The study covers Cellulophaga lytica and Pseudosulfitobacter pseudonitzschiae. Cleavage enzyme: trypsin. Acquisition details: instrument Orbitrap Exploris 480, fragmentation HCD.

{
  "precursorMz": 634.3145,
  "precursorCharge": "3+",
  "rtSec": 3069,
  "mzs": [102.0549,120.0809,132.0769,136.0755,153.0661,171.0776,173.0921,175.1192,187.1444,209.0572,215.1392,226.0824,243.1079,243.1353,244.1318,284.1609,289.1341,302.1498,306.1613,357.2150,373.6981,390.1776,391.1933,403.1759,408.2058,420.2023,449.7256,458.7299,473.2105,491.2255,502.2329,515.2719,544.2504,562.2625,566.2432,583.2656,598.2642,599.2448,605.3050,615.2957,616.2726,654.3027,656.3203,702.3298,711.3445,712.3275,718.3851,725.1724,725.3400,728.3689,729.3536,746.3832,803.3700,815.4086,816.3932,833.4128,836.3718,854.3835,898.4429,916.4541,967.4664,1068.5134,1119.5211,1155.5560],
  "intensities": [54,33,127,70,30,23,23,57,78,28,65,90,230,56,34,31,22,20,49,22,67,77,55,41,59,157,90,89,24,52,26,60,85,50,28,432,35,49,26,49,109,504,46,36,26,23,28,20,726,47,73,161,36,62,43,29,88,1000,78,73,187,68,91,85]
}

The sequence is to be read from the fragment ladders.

The precursor is at m/z 634.3145, its charge is 3+, and its neutral mass is 1899.922 Da.

For the y series, read from the C-terminus and start from water plus a proton (19.018):
y1 175.1192: +156.1014 = R
y2 306.1613: +131.0421 = M
y3 420.2023: +114.0410 = N
y4 583.2656: +163.0633 = Y
y5 654.3027: +71.0371 = A
y6 725.3400: +71.0373 = A
y7 854.3835: +129.0435 = E
y8 967.4664: +113.0829 = L/I
y9 1068.5134: +101.0470 = T
y10 1155.5560: +87.0426 = S
The last y ion falls 745.37 short of MH+, which corresponds to unidentified residues

b series, reading in from the N-terminus, initial value a proton (1.007):
b2 243.1079: +242.1006 = tentatively N + Q, order unknown
b3 390.1776: +147.0697 = F
b4 491.2255: +101.0479 = T
b5 562.2625: +71.0370 = A
b7 746.3832: +184.1207 = tentatively A + L/I, order unknown
b8 833.4128: +87.0296 = S

Reading, N- to C-terminus: {242.1006}FTA{184.1207}STLEAAYNMR (unresolved stretches are given as masses). Mass does not tell L from I, so L stands for either.

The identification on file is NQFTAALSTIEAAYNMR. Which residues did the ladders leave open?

- NQ: calculated 242.102, observed 242.1006
- AL: calculated 184.121, observed 184.1207
The whole peptide comes to 1899.915 Da, against 1899.922 measured.

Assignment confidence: very strong, 99%
Annotated peaks:
- y1, 175.1192
- y2, 306.1613
- y3, 420.2023
- y4, 583.2656
- y5, 654.3027
- y6, 725.3400
- y7, 854.3835
- y8, 967.4664
- y9, 1068.5134
- y10, 1155.5560
- b2, 243.1079
- b3, 390.1776
- b4, 491.2255
- b5, 562.2625
- b7, 746.3832
- b8, 833.4128
- y2-NH3, 289.1341
- y3-NH3, 403.1759
- y4-NH3, 566.2432
- y7-H2O, 836.3718
- b2-NH3, 226.0824
- b4-H2O, 473.2105
- b5-H2O, 544.2504
- b6-NH3, 616.2726
- b7-H2O, 728.3689
- b7-NH3, 729.3536
- b8-H2O, 815.4086
- b8-NH3, 816.3932
- b9-H2O, 916.4541
- a7, 718.3851
- internal-TA, 173.0921
- internal-TI-CO, 187.1444
- internal-TI, 215.1392
- internal-IE, 243.1353
- internal-TAAL, 357.2150
- imm(E), 102.0549
- imm(F), 120.0809
- imm(Y), 136.0755